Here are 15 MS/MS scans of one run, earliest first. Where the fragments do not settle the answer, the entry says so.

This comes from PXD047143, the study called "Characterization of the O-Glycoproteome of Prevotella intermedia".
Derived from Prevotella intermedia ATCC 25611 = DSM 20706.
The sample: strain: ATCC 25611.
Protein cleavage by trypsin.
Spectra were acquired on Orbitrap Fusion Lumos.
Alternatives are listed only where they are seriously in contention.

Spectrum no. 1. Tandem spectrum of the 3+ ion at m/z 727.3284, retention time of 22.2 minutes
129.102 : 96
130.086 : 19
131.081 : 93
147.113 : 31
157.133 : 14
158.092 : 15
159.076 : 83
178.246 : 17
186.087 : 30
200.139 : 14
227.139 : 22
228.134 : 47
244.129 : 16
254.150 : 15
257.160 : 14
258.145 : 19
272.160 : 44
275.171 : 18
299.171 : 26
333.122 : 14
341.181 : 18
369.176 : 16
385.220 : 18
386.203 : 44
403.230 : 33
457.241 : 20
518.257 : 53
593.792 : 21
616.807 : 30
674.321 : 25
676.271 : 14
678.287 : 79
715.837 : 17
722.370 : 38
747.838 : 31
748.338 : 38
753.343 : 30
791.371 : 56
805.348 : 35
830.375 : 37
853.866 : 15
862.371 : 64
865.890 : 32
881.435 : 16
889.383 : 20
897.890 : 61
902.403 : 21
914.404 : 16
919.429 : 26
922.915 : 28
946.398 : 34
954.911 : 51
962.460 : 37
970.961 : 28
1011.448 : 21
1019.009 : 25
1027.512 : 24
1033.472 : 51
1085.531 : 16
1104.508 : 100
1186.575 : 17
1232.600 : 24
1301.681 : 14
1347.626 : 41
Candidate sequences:
1. SALNANDM(+15.99)N(+0.98)KANQLC(+57.02)DQQK	99%
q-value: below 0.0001 | Stretches of unproven order: S1-A2
Annotation:
y1-H2O	129.102
y1-NH3	130.086
a2	131.081
y1	147.113
int(NA-CO)	158.092
b2	159.076
int(NA)	186.087
int(KA)	200.139
int(LN)	228.134
int(N(+0.98)K)	244.129
b3-H2O	254.150
y2-H2O	257.160
y2-NH3	258.145
b3	272.160
y2	275.171
int(ALN)	299.171
b4-NH3	369.176
y3-H2O	385.220
b4	386.203
y3	403.230
b5	457.241
y4	518.257
y10(2+)	616.807
y11(2+)	674.321
y5	678.287
y12-CH4SO(2+)	715.837
y12(2+)	747.838
y12(2+) M+1	748.338
y6	791.371
y13(2+)	805.348
y14-CH4SO(2+)	830.375
y14-NH3(2+)	853.866
y14(2+)	862.371
y15-CH4SO(2+)	865.890
b16(2+)	889.383
y15(2+)	897.890
y7-NH3	902.403
y7	919.429
y16-CH4SO(2+)	922.915
y16-NH3(2+)	946.398
y16(2+)	954.911
y17(2+)	1011.448
y8	1033.472
y9	1104.508
y10	1232.600
y11	1347.626

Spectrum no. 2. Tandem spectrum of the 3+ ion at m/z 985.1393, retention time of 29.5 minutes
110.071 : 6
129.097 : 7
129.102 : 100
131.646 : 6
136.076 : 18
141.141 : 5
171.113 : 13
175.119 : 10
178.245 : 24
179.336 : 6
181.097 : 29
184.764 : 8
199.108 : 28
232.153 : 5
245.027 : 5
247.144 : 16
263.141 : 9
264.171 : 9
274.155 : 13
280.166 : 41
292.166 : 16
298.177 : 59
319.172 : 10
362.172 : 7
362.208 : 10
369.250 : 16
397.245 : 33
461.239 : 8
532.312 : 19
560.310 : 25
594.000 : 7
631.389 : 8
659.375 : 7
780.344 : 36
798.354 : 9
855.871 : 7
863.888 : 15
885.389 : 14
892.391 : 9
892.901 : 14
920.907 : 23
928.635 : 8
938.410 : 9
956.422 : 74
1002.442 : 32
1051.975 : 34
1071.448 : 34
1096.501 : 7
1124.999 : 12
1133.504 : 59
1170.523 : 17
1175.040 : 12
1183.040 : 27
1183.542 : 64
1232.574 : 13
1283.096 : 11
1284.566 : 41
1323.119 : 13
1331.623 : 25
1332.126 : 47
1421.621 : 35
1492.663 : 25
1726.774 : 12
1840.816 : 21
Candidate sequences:
1. KYPTVVYVYGGPHAHNVDASW(+15.99)NYGSR	70%
Annotation:
immonium H	110.071
immonium Y	136.076
int(PT-CO)	171.113
y1	175.119
int(PT-H2O)	181.097
int(PT)	199.108
int(VY)	263.141
a2	264.171
b2-H2O	274.155
int(PTV-H2O)	280.166
b2	292.166
int(PTV)	298.177
y3	319.172
int(YPT)	362.172
int(VVY)	362.208
int(PTVV)	397.245
int(YPTV)	461.239
int(PTVVY)	560.310
int(PTVVYV)	659.375
y6-H2O	780.344
y6	798.354
y15(2+)	863.888
y7	885.389
y16(2+)	892.391
y17(2+)	920.907
y8-H2O	938.410
y8	956.422
y18(2+)	1002.442
y19(2+)	1051.975
y9	1071.448
y20-NH3(2+)	1124.999
y20(2+)	1133.504
y10	1170.523
y21(2+)	1183.040
y21(2+) M+1	1183.542
y22(2+)	1232.574
y23(2+)	1283.096
y11	1284.566
y24-NH3(2+)	1323.119
y24(2+)	1331.623
y24(2+) M+1	1332.126
y12	1421.621
y13	1492.663
y15	1726.774
y17	1840.816

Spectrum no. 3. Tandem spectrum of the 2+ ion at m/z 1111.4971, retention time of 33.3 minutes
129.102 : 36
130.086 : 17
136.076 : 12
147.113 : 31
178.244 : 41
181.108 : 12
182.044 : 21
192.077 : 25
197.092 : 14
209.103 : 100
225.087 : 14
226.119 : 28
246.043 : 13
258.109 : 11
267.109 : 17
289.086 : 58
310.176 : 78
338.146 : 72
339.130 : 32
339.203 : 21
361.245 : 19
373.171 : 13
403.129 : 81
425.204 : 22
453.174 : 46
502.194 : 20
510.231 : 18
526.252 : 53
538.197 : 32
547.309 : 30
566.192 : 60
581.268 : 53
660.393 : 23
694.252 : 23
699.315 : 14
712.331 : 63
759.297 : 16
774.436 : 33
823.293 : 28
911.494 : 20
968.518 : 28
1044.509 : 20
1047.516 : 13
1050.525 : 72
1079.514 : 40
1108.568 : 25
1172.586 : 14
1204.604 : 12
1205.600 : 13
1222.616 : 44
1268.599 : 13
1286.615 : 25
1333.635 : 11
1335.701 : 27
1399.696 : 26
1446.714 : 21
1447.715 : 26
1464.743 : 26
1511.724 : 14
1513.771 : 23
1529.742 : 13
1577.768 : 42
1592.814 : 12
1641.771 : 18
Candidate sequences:
1. (+42.01)-DMNYQEINGM(+15.99)GHNLGETLK	90%
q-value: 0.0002 | Stretches of unproven order: D1-M2, N8-M10, G15-E16, T17-L18
Annotation:
y1-H2O	129.102
y1-NH3	130.086
immonium Y	136.076
y1	147.113
b2	289.086
y3	361.245
b3	403.129
a4	538.197
y5	547.309
b4	566.192
y6	660.393
b5	694.252
y7	774.436
b6	823.293
y8	911.494
y9	968.518
y11-CH4SO	1108.568
y12-CH4SO	1222.616
y12-H2O	1268.599
y12	1286.615
y13-CH4SO	1335.701
y13	1399.696
y14-CH4SO	1464.743
y14-NH3	1511.724
y15-CH4SO	1592.814

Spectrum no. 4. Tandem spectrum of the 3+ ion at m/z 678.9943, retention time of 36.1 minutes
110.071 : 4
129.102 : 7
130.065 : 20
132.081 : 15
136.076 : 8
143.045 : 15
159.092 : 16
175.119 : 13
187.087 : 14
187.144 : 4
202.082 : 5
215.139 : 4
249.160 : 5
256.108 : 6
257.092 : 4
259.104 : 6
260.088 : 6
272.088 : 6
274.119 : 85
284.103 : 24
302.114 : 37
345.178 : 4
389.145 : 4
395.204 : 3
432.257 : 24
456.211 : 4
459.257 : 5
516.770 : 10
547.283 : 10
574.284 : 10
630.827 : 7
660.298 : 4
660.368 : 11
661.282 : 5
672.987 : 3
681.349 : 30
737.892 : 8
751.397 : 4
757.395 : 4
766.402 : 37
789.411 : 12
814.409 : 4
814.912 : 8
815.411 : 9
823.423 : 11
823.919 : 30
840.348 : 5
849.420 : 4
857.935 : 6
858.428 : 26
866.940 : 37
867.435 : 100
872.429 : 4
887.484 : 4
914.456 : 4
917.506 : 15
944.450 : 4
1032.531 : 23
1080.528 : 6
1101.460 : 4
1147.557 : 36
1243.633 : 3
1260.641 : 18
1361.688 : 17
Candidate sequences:
1. DWSN(+0.98)GLTLDDKEIDKER	95%
2. DWSNGLTLDDKEIDKER picked at isotope +1	5%
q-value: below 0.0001 | Stretches of unproven order: D1-W2, K15-E16
Annotation for the leading candidate:
immonium W	159.092
y1	175.119
int(LT-CO)	187.144
int(LT)	215.139
int(SN(+0.98)G)	260.088
a2	274.119
b2-H2O	284.103
b2	302.114
b3	389.145
y6(2+)	395.204
y3	432.257
y7(2+)	459.257
y8(2+)	516.770
y4	547.283
y9(2+)	574.284
y10(2+)	630.827
y5	660.368
prec-H2O(3+)	672.987
y11(2+)	681.349
y12(2+)	737.892
y13-H2O(2+)	757.395
y13(2+)	766.402
y6	789.411
y14-H2O(2+)	814.912
y14-H2O(2+) M+1	815.411
y14(2+)	823.919
y15-H2O(2+)	858.428
y15(2+)	867.435
y7	917.506
y8	1032.531
y9	1147.557
y10	1260.641
y11	1361.688

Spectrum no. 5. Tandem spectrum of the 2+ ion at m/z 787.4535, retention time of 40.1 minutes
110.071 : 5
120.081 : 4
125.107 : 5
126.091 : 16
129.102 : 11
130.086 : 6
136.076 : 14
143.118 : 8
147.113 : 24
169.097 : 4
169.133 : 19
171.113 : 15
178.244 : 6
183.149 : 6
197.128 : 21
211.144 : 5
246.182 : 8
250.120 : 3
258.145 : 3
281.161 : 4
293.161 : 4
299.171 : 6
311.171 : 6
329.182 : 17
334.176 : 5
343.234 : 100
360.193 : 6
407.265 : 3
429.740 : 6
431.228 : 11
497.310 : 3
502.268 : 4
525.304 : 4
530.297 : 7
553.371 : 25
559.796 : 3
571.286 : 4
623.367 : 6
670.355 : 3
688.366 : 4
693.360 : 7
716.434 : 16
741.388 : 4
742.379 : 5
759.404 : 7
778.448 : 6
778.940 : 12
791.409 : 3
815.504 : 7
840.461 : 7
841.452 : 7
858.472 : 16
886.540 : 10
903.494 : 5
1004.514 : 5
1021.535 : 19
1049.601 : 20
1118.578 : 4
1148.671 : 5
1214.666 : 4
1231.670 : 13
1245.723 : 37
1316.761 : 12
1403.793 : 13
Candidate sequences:
1. (+42.01)-KSAPVYAVYPIPVK	90%
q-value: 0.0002 | Stretches of unproven order: none
Annotation:
y1-H2O	129.102
y1-NH3	130.086
immonium Y	136.076
a1	143.118
y1	147.113
int(AP)	169.097
int(PV-CO)	169.133
b1	171.113
int(PI-CO)	183.149
int(PV)	197.128
int(PI)	211.144
y2	246.182
b2	258.145
b3-H2O	311.171
b3	329.182
int(VYA)	334.176
y3	343.234
int(PVY)	360.193
int(PIPV)	407.265
b8(2+)	429.740
int(APVY)	431.228
a5	497.310
b9-H2O(2+)	502.268
b5	525.304
int(PVYAV)	530.297
y5	553.371
b10(2+)	559.796
y11(2+)	623.367
b6-H2O	670.355
b6	688.366
int(PVYAVY)	693.360
y6	716.434
b7-H2O	741.388
b7-NH3	742.379
b7	759.404
prec-H2O(2+)	778.448
prec-NH3(2+)	778.940
y7	815.504
b8-H2O	840.461
b8-NH3	841.452
b8	858.472
y8	886.540
b9-NH3	1004.514
b9	1021.535
y9	1049.601
b10	1118.578
y10	1148.671
b11	1231.670
y11	1245.723
y12	1316.761
y13	1403.793

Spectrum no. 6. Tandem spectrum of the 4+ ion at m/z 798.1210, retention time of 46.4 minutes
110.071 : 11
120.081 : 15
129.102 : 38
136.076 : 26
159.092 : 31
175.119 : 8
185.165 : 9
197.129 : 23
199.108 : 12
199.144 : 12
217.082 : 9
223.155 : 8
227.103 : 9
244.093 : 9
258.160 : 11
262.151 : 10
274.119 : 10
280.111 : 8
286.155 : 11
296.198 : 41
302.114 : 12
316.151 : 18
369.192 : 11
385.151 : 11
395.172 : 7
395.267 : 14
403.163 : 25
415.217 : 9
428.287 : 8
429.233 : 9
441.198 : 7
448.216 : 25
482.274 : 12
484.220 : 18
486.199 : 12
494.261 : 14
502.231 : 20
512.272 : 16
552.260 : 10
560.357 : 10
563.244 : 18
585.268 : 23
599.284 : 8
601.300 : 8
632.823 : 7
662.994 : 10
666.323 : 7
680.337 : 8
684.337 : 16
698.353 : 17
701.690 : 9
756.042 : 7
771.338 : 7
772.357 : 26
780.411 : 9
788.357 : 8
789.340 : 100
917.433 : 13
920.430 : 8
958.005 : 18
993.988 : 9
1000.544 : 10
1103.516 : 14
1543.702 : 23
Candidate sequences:
1. MDQSM(+15.99)VTDYPLVHIPEVDWKPEN(+0.98)GESR	55%
2. M(+15.99)DQSMVTDYPLVHIPEVDWKPEN(+0.98)GESR	30%
Annotation for the leading candidate:
immonium H	110.071
immonium Y	136.076
immonium W	159.092
y1	175.119
y2	262.151
int(VTD)	316.151
y7(2+)	395.172
int(PEVD)	441.198
y4	448.216
y9(2+)	552.260
int(PLVHI)	560.357
y5	563.244
y18(3+)	701.690
y19(3+)	756.042
y13(2+)	772.357
y7	789.340
y8	917.433
y9	1103.516
y13	1543.702

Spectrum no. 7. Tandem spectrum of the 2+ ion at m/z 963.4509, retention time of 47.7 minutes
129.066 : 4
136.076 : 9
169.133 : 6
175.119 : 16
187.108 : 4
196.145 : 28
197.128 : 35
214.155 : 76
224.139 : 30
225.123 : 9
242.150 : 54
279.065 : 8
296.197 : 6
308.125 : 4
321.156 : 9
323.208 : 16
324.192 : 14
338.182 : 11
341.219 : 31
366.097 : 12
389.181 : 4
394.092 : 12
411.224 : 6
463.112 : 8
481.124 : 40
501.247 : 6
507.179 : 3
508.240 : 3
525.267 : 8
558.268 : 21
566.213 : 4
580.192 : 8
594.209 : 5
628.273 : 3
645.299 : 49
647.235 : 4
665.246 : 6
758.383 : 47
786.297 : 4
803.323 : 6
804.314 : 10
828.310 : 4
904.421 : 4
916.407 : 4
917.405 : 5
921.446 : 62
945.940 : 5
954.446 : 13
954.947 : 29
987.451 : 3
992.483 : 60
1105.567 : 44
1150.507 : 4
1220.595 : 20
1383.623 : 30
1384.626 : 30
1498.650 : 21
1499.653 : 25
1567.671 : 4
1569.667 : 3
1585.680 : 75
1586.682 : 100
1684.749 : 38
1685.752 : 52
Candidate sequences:
1. QLVSDM(+31.99)DLAYLSGYYR	90%
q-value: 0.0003 | Stretches of unproven order: Q1-L2
Annotation:
immonium Y	136.076
y1	175.119
int(VS)	187.108
a2	214.155
b2-H2O	224.139
b2-NH3	225.123
b2	242.150
int(DM(+31.99))	279.065
int(SGY)	308.125
y2-NH3	321.156
b3-H2O	323.208
b3-NH3	324.192
y2	338.182
b3	341.219
int(SDM(+31.99))	366.097
int(DM(+31.99)D)	394.092
b4-NH3	411.224
int(SDM(+31.99)D)	481.124
y3	501.247
int(DM(+31.99)DL)	507.179
b5-H2O	525.267
y4	558.268
y5-NH3	628.273
y5	645.299
y6	758.383
b7-H2O	803.323
b7-NH3	804.314
y7-NH3	904.421
b8-H2O	916.407
b8-H2O M+1	917.405
y7	921.446
prec-H2O(2+)	954.446
prec-H2O(2+) M+1	954.947
b9-H2O	987.451
y8	992.483
y9	1105.567
b10-H2O	1150.507
y10	1220.595
y11	1383.623
y11 M+1	1384.626
y12	1498.650
y12 M+1	1499.653
y13-H2O	1567.671
y13	1585.680
y13 M+1	1586.682
y14	1684.749
y14 M+1	1685.752

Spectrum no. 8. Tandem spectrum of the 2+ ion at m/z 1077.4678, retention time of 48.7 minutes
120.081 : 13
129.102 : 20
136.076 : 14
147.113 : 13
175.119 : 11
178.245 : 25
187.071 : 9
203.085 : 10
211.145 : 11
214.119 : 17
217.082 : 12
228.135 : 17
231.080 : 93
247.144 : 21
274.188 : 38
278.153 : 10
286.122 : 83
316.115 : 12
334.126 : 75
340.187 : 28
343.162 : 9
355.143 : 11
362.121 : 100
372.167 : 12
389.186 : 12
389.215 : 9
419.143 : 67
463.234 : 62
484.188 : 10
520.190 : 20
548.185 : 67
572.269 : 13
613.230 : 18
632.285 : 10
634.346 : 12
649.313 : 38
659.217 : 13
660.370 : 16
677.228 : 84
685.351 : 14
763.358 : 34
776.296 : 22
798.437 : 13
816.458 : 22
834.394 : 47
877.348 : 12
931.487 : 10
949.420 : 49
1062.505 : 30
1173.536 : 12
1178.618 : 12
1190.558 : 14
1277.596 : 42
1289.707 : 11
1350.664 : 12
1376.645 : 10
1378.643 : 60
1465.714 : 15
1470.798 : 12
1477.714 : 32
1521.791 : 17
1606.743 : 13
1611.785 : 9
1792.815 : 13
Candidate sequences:
1. (+26.02)-M(+15.99)GMGEEVTSQIDANWGQMK	80%
2. (+26.02)-MGM(+15.99)GEEVTSQIDANWGQMK	5%
Annotation for the leading candidate:
y1-H2O	129.102
y1	147.113
int(GE)	187.071
a2	203.085
b2	231.080
y2	278.153
int(GEE)	316.115
a3	334.126
b4-CH4SO	355.143
b3	362.121
int(ANW)	372.167
y3-NH3	389.186
b4	419.143
y4	463.234
b5-CH4SO	484.188
a5	520.190
b5	548.185
b6-CH4SO	613.230
y5-NH3	632.285
y5	649.313
b6-H2O	659.217
b6	677.228
y6	763.358
b7	776.296
y7	834.394
b8	877.348
y8	949.420
y9	1062.505
y10-NH3	1173.536
y10	1190.558
y11	1277.596
y12	1378.643
y13	1477.714
y14	1606.743
y16	1792.815

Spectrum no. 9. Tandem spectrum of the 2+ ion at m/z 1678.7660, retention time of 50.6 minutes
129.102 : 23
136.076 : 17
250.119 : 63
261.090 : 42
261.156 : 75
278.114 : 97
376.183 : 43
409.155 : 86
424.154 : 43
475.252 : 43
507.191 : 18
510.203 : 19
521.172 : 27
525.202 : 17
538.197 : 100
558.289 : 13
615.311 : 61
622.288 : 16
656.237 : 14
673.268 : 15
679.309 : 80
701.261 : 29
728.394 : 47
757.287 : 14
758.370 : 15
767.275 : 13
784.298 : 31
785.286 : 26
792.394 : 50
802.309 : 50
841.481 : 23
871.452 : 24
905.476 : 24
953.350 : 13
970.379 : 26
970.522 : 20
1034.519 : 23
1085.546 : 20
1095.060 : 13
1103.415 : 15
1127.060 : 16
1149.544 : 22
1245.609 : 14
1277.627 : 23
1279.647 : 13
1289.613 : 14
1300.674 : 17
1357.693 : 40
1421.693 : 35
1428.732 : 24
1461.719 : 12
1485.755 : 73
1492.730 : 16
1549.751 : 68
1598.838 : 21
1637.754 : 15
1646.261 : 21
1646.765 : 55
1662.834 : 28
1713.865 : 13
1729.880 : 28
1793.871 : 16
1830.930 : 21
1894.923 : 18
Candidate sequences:
1. NYMEYTWDGSTLTMLGAGSKDEILGM(+15.99)VDNK picked at isotope +1	99%
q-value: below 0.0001 | Stretches of unproven order: N1-Y2, W7-D8, G9-L12, G18-K20, N29-K30
Annotation:
y1-H2O	129.102
immonium Y	136.076
a2	250.119
b2-NH3	261.090
y2	261.156
b2	278.114
y3	376.183
b3	409.155
int(YME)	424.154
y4	475.252
a4	510.203
b4-NH3	521.172
int(MEYT)	525.202
b4	538.197
y5-CH4SO	558.289
y6-CH4SO	615.311
y5	622.288
a5	673.268
y6	679.309
b5	701.261
y7-CH4SO	728.394
b6-H2O	784.298
b6-NH3	785.286
y7	792.394
b6	802.309
y8-CH4SO	841.481
y8	905.476
b7-H2O	970.379
y9-CH4SO	970.522
y9	1034.519
y10-CH4SO	1085.546
y22-CH4SO(2+)	1095.060
b8	1103.415
y22(2+)	1127.060
y10	1149.544
y12-CH4SO	1300.674
y13-CH4SO	1357.693
y13	1421.693
y14-CH4SO	1428.732
y15-CH4SO	1485.755
y14	1492.730
y15	1549.751
y16-CH4SO	1598.838
prec-CH4SO(2+)	1646.261
prec-CH4SO(2+) M+1	1646.765
y16	1662.834
y17-CH4SO	1729.880
y17	1793.871
y18-CH4SO	1830.930
y18	1894.923

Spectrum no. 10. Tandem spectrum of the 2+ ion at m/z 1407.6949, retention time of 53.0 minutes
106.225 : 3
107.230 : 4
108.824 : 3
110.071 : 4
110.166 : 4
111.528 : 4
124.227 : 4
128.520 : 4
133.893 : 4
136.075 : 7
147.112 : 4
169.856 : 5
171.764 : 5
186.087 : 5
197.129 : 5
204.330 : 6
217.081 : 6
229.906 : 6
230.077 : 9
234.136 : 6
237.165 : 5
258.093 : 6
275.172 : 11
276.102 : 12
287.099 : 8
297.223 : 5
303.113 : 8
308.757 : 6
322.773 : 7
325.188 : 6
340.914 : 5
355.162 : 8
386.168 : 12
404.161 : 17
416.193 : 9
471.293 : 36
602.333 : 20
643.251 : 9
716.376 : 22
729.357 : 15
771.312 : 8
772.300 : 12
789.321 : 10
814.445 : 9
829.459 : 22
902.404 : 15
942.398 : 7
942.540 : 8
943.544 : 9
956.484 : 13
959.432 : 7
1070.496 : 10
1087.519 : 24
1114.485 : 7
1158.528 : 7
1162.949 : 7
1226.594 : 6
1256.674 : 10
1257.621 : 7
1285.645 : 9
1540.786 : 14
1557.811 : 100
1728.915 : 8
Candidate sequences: none found

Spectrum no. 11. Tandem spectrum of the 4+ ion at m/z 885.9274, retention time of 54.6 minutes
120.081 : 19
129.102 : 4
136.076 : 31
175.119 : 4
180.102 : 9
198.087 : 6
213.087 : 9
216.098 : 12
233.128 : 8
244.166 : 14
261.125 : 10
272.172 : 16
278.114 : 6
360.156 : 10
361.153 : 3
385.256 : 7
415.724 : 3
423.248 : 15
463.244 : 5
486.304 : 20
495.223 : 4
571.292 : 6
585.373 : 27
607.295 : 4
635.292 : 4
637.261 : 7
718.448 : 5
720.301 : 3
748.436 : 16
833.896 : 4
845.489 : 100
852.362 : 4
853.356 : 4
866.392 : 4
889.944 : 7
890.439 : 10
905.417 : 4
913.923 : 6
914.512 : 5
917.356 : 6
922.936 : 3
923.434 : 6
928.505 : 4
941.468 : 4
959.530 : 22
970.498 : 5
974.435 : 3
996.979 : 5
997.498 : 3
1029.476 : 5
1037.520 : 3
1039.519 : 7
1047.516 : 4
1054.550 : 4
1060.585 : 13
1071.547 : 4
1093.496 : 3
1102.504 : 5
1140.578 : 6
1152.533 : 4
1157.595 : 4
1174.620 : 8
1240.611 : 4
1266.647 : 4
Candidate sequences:
1. LM(+15.99)GMGIFC(+47.98)HELGHALGLPDFYNTNPYVTLPR	65%
2. LMGM(+15.99)GIFC(+47.98)HELGHALGLPDFYNTNPYVTLPR	10%
Annotation for the leading candidate:
immonium F	120.081
immonium Y	136.076
y1	175.119
int(NT-H2O)	198.087
int(PD)	213.087
int(NT)	216.098
b2	261.125
y2	272.172
int(YN)	278.114
int(PDF)	360.156
y3	385.256
y7(2+)	423.248
y4	486.304
y5	585.373
int(PDFYN)	637.261
y6	748.436
y7	845.489
b8-CH4SO	853.356
b16(2+)	866.392
b17-H2O(2+)	913.923
b8	917.356
b17(2+)	922.936
b17(2+) M+1	923.434
y8	959.530
y9	1060.585
b20-H2O(2+)	1093.496
b20(2+)	1102.504
y10-NH3	1157.595
y10	1174.620

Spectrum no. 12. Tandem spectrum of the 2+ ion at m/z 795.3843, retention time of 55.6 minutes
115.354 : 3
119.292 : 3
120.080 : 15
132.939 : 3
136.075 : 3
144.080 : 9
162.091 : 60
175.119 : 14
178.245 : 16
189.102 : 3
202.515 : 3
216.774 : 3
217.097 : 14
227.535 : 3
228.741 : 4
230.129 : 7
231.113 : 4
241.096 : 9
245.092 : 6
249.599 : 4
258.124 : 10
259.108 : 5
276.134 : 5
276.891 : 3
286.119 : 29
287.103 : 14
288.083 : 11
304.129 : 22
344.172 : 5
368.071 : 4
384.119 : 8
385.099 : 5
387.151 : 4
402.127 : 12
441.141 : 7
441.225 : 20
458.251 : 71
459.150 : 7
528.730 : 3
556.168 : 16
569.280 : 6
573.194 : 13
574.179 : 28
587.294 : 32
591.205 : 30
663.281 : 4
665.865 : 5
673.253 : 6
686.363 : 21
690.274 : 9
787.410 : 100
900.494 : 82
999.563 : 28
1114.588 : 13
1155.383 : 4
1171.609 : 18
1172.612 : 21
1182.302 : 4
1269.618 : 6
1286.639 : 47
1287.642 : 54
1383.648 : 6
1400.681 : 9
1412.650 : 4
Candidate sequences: no reliable match

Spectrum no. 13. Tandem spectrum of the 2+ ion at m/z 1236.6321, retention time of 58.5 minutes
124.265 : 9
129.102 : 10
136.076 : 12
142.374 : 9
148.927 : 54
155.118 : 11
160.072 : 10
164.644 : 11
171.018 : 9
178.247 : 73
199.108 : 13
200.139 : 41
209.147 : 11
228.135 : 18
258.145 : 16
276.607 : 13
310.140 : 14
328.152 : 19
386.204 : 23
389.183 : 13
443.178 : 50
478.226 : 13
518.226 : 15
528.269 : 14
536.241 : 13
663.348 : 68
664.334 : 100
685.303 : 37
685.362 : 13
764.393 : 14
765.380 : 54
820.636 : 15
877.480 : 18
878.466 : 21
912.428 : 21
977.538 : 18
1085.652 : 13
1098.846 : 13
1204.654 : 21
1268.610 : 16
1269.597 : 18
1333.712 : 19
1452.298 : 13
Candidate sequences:
1. NIPTEDLENLENLVLTPYQ(+0.98)QK	45%
2. NIPTEDLENLENLVLTPYQQ(+0.98)K	35%
Annotation for the leading candidate:
y1-H2O	129.102
immonium Y	136.076
a2	200.139
b2	228.135
y2-NH3	258.145
int(PTE-H2O)	310.140
int(PTE)	328.152
y3-H2O	386.204
int(PTED)	443.178
int(PYQ(+0.98)Q)	518.226
y5	664.334
int(PTEDLE)	685.303
y6	765.380
y7	878.466
b8	912.428
y8	977.538
y10	1204.654
b11	1268.610
y11	1333.712

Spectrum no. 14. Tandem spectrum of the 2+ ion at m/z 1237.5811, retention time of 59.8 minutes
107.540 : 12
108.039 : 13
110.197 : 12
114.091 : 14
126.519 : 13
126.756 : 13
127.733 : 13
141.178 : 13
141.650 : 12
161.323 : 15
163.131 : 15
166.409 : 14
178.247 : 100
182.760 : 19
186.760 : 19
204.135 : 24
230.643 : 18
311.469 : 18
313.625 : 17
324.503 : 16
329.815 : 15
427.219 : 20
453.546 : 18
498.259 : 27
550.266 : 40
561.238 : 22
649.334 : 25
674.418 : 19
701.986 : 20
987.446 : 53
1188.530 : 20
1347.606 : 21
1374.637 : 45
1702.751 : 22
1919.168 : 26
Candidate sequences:
1. (+42.01)-VVDAAM(+15.99)DNLISVDNYFVC(+57.02)SVGK	35%
Annotation:
a1	114.091
y2	204.135
b4	427.219
b5	498.259
y5	550.266
y6	649.334
b9	987.446
y10	1188.530
y12	1374.637

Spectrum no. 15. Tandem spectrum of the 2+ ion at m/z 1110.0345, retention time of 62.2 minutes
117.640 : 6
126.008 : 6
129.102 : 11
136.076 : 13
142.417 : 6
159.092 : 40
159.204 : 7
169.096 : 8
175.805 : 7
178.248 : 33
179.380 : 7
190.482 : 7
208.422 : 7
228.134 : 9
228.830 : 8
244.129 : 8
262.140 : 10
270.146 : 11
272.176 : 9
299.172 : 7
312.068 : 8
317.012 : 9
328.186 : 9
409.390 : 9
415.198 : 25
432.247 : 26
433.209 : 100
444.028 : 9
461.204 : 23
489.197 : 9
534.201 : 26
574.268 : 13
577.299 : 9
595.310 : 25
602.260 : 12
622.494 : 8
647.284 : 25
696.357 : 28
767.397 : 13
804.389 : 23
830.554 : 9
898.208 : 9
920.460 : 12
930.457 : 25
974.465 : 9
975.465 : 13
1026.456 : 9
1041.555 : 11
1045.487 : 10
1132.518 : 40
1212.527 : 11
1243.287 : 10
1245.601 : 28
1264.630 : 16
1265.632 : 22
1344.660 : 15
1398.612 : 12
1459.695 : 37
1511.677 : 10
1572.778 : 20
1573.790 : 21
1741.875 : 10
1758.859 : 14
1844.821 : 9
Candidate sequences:
1. LN(-17.03)SYWLDVLSDYATYGIDK	45%
Annotation:
y1-H2O	129.102
immonium Y	136.076
immonium W	159.092
y2-H2O	244.129
y2	262.140
a3	270.146
int(LDV)	328.186
int(WLD)	415.198
y4	432.247
a4	433.209
b4	461.204
int(N(-17.03)SYW)	534.201
y5-H2O	577.299
y5	595.310
b5	647.284
y6	696.357
y7	767.397
y8	930.457
b8	974.465
y9	1045.487
y10	1132.518
y11	1245.601
y12	1344.660
y13	1459.695
y14	1572.778
y14 M+1	1573.790
y15	1758.859